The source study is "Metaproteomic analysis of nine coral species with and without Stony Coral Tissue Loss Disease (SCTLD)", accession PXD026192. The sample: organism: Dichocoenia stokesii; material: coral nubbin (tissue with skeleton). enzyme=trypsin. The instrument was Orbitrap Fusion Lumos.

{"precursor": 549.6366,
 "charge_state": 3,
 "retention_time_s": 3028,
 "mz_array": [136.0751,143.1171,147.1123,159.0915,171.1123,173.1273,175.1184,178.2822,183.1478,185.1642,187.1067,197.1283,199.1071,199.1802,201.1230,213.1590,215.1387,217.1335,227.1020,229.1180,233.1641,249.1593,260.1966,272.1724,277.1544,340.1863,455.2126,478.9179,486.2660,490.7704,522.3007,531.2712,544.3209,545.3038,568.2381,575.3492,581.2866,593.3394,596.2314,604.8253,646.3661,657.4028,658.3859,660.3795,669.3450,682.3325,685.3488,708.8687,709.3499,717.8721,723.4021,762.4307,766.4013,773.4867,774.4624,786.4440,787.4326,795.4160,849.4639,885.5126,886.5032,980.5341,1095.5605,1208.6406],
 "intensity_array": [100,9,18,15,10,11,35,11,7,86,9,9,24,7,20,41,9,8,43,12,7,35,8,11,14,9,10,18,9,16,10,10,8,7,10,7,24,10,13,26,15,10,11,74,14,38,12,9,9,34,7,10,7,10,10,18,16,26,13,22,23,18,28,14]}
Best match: VIPELN[+0.9840]GKITGMAFR
Conf.: 0.50
Other contenders: VIPELN[+0.9840]GKLTGMAFR (prob. 0.50)
Peak assignments, assuming the first: y1 175.12; y5 581.29; y6 682.33; y7 795.42; y9 980.53; y9^2 490.77; y10 1095.56; y11 1208.64; y11^2 604.83; y12^2 669.35; y13^2 717.87; y13^3 478.92; b2 213.16; y13-H2O^2 708.87; a2 185.16; internal-IPE 340.19; internal-PELN[+0.9840] 455.21